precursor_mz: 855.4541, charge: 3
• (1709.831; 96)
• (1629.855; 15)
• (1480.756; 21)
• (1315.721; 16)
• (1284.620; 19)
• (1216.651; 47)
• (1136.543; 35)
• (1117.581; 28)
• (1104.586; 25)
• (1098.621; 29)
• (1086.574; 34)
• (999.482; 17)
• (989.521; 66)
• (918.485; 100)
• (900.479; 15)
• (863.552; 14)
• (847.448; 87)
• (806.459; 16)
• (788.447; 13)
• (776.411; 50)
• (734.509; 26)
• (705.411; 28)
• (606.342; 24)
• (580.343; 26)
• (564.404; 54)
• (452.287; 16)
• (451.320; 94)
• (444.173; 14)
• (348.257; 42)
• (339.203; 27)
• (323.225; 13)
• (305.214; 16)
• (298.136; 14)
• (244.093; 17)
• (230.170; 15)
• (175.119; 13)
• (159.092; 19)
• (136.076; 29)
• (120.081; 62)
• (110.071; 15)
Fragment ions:
| m/z | ion |
|---|---|
| 451.320 | y1 +K(+304.21) |
| 564.404 | y2 +L |
| 734.509 | y4 +GI |
| 863.552 | y5 +E |
| 244.093 | b2 +NE |
| 444.173 | b4 +AE |
| 1216.651 | y19-H2O++ |
| 305.214 | tag ion |
Interpretation: NEAEVINMSEELTQLEGILK(+304.21)
Estimated probability: 90%
Modifications: a TMTpro tag on K20
Molecular formula: C104[13C]7H187N25[15N]2O39S
Calculated mass: 2563.3376 Da
Cleavages seen: 6 of 19
Source protein: FRY like transcription coactivator (Fryl, D3ZQY4)
Protein positions: 2966-2985
Neutral mass: 2563.340 Da
Order not shown by the fragments: N1-E2, A3-E4, V5-L15, G17-I18

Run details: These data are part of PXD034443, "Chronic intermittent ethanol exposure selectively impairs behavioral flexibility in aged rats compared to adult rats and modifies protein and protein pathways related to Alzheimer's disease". Sample species: Rattus norvegicus. Sample conditions: material: hippocampus; time: young adult (8 weeks old at start); tmt mix: ethanol gavage and water gavage rats; fraction: 15. Cleaved with trypsin. Spectra were acquired on Q Exactive HF.